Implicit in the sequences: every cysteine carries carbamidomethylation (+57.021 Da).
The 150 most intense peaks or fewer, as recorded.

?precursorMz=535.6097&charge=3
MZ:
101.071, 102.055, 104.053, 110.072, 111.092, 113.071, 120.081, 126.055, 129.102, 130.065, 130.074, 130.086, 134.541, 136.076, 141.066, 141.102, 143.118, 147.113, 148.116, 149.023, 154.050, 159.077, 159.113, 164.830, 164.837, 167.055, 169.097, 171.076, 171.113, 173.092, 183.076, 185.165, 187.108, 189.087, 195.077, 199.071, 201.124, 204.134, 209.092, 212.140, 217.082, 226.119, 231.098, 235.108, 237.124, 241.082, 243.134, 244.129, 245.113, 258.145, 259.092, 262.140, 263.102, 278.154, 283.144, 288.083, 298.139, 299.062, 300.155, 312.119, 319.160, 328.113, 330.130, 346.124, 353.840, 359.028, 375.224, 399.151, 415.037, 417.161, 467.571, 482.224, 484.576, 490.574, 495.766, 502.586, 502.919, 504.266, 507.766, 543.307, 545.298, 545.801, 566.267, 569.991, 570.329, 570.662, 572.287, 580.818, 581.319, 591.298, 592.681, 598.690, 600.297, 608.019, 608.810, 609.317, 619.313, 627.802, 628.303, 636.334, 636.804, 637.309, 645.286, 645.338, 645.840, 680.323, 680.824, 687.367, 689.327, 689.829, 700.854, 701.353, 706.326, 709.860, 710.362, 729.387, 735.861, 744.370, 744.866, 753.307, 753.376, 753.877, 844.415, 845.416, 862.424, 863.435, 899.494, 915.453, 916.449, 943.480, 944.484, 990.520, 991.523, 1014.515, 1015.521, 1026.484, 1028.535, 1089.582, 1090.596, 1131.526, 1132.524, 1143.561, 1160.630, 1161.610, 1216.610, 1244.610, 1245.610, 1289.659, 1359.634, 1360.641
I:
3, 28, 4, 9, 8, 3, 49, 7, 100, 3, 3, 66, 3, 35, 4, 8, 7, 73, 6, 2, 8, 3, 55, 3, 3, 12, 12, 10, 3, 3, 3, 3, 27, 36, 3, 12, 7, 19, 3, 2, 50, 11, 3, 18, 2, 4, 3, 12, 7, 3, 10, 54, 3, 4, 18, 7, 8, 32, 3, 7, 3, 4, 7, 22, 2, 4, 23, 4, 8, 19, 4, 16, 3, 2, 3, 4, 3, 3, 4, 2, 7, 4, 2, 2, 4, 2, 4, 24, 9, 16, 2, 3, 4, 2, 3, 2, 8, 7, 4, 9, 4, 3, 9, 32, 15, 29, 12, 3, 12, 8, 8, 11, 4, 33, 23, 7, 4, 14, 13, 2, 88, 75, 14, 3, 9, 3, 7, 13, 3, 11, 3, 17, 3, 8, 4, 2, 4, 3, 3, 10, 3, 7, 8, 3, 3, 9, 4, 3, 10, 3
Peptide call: VSEEAVKRDSELDK [near certain, 99%]
PTMs: none
Precursor error: +1.2 ppm
Matched intensity: 66%
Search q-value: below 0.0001
Source protein: Protein phosphatase 1B (Ppm1b, P36993)
Species: Mus musculus
Order taken from the database: none
Ion assignments: 102.055 [imm(E)] | 129.102 [y1-H2O] | 130.086 [y1-NH3] | 143.118 [int AV-CO] | 147.113 [y1] | 148.116 [y1+i] | 159.113 [a2] | 169.097 [b2-H2O] | 171.113 [int AV] | 187.108 [b2] | 189.087 [int SE-CO] | 199.071 [int SE-H2O] | 217.082 [int SE] | 231.098 [int EE-CO] | 241.082 [int EE-H2O] | 243.134 [int EL] | 244.129 [y2-H2O] | 245.113 [y2-NH3] | 259.092 [int EE] | 262.140 [y2] | 298.139 [b3-H2O] | 300.155 [int EAV] | 312.119 [int EEA-H2O] | 328.113 [int SEE-H2O] | 330.130 [int EEA] | 346.124 [int SEE] | 375.224 [y3] | 417.161 [int SEEA] | 495.766 [y8^2] | 502.586 [y13^3] | 502.919 [y13^3+i] | 504.266 [y4] | 507.766 [b9^2] | 545.298 [y9^2] | 545.801 [y9^2+i] | 580.818 [y10^2] | 581.319 [y10^2+i] | 591.298 [y5] | 636.334 [y11-H2O^2] | 645.338 [y11^2] | 645.840 [y11^2+i] | 700.854 [y12-H2O^2] | 701.353 [y12-NH3^2] | 706.326 [y6] | 709.860 [y12^2] | 710.362 [y12^2+i] | 744.370 [y13-H2O^2] | 744.866 [y13-H2O^2+i] | 753.376 [y13^2] | 753.877 [y13^2+i] | 844.415 [y7-H2O] | 845.416 [y7-H2O+i] | 862.424 [y7] | 863.435 [y7+i] | 899.494 [b8] | 990.520 [y8] | 991.523 [y8+i] | 1014.515 [b9] | 1015.521 [b9+i] | 1089.582 [y9] | 1160.630 [y10] | 1289.659 [y11]

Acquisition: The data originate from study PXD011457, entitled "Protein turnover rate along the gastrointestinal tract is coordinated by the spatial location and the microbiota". Sample source (organism): Mus musculus. Sample details: fraction: SAX fraction pH 3. The proteins were cleaved with trypsin. Fragmentation method: HCD.